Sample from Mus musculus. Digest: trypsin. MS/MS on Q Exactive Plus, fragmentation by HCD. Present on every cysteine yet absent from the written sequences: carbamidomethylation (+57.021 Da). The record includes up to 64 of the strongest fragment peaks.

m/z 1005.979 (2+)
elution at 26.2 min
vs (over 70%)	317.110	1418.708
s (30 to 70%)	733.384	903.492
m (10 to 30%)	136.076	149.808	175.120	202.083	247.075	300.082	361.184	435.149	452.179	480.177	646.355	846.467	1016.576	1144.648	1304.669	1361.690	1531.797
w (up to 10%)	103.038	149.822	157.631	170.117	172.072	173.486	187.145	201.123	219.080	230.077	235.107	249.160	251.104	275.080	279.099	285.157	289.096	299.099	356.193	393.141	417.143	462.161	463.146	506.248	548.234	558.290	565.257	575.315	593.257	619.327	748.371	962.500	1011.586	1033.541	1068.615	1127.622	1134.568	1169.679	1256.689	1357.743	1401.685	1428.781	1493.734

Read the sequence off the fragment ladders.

The uncharged mass of the precursor at m/z 1005.979 (2+) is 2009.943 Da.

Reading the y ions from the C-terminus, with water plus a proton (19.018) as the start:
y1 175.120: +156.102 = R
y? 361.184: +186.064 = a gap (could be W, or A + D, or E + G, in either order)
y? 575.315: +214.131 = a gap (could be L/I + T, in either order)
y? 646.355: +71.040 = A
y? 733.384: +87.029 = S
y? 846.467: +113.083 = L/I
y? 903.492: +57.025 = G
y? 1016.576: +113.084 = L/I
y? 1304.669: +288.093 = a gap (could be C(+57.02) + Q, in either order)
y? 1361.690: +57.021 = G
y? 1418.708: +57.018 = G
y? 1531.797: +113.089 = L/I
From the end of the y ladder to the whole peptide (MH+): 479.15 = a gap (residues unknown)

b ions, from the N-terminus, starting at a proton (1.007):
b2 202.083: +201.076 = a gap (could be N + S, in either order)
b3 317.110: +115.027 = D
b4 480.177: +163.067 = Y
b5 593.257: +113.080 = L/I

Combined: (201.076 Da)DYLGG(288.093 Da)LGLSA(214.131 Da)(186.064 Da)R. These steps give only the mass of each gap. I and L are not distinguished.

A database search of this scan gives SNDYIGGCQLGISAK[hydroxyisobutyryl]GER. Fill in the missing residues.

- SN: calculated 201.075, observed 201.076
- C[Carbamidomethyl]Q: calculated 288.089, observed 288.093
- K[hydroxyisobutyryl]: calculated 214.132, observed 214.131
- GE: calculated 186.064, observed 186.064
The whole peptide comes to 2009.948 Da, against 2009.943 measured.

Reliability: probable, 90%
Fragment annotation:
imm Y	136.076
y1	175.120
int IS	201.123
b2	202.083
int ND	230.077
int DY-CO	251.104
int GGC	275.080
int DY	279.099
int CQ	289.096
b3-H2O	299.099
b3-NH3	300.082
b3	317.110
y3	361.184
int NDY	393.141
a4	452.179
b4-H2O	462.161
b4-NH3	463.146
b4	480.177
y4-NH3	558.290
y4	575.315
b5	593.257
y5	646.355
y6	733.384
y7	846.467
y8	903.492
y9	1016.576
y11	1304.669
y12	1361.690
y13-NH3	1401.685
y13	1418.708
y14	1531.797